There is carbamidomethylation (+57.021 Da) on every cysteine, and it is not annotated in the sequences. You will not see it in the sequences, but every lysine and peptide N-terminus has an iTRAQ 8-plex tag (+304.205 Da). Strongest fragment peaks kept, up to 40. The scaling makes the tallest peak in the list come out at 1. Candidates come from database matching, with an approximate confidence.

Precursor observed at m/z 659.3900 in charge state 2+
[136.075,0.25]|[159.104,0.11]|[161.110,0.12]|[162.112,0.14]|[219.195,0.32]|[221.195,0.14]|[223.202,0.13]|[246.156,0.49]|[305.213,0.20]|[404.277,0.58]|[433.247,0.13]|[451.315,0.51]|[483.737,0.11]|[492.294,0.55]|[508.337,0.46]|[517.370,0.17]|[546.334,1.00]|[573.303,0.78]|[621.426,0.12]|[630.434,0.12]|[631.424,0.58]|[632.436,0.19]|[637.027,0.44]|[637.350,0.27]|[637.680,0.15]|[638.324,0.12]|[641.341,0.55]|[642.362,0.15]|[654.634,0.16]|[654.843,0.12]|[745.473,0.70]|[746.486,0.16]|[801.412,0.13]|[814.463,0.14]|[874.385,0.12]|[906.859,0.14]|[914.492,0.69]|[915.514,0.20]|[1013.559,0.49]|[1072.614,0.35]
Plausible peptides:
  VLIDTPEAR	90%
Elemental formula: C51[13C]7H100N15[15N]O18
Calculated mass: 1316.7607 Da
Error: +3.6 ppm
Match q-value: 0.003
Protein: Ornithine cyclodeaminase (PTTT1_LOCUS55049, A0A8J9TG47)
Location: 261-269
Order not shown by the fragments: I3-D4, T5-E7, A8-R9
Fragment ions:
- y(2), 246.156
- tag ion, 305.213
- b(1), 404.277
- b(2), 517.370
- y(5), 573.303
- b(4), 745.473
- y(7), 801.412
- y(8), 914.492
- b(7), 1072.614

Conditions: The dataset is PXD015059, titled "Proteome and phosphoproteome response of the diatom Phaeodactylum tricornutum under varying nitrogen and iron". Material from Phaeodactylum tricornutum was analysed. Experimental condition: material: cells. Digestion protease: trypsin. MS used: LTQ Orbitrap Velos.